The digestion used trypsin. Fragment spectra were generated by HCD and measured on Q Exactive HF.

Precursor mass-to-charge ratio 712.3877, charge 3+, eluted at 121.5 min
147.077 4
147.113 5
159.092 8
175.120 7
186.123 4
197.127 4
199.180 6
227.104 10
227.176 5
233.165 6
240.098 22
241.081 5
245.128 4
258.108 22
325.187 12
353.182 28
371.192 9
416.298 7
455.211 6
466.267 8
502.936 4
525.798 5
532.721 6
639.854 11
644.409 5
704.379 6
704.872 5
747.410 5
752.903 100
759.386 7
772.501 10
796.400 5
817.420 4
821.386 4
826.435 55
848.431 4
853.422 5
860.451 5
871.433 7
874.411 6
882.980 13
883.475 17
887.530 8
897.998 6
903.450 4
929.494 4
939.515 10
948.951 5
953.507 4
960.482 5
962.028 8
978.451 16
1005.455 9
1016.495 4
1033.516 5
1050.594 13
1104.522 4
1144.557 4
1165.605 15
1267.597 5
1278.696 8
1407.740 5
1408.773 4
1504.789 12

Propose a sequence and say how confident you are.
EQIIFPEIDYDKIDKIR (99%)

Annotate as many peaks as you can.
752.903: y12 2+, 826.435: y13 2+, 353.182: b3-H2O, 240.098: b2-H2O, 258.108: b2, 883.475: y14 2+ isotope, 1165.605: y9, 882.980: y14 2+, 1050.594: y8, 1504.789: y12, 639.854: y10 2+, 939.515: y15 2+, 227.104: internal PE, 772.501: y6, 371.192: b3, 466.267: b4-H2O, 887.530: y7, 1278.696: y10, 416.298: y3, 175.120: y1, 704.379: y11 2+, 199.180: internal II-CO, 455.211: internal PEID, 1407.740: y11, 525.798: y8 2+, 241.081: b2-NH3, 227.176: internal II, 644.409: y5, 953.507: b8-NH3, 245.128: internal FP, 817.420: y13-H2O 2+

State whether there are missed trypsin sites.
No cut occurred after K12 and K15, so the count is 2.

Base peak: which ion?
Identity of m/z 752.903: y12 2+ - the last 12 residues (PEIDYDKIDKIR), charge 2+.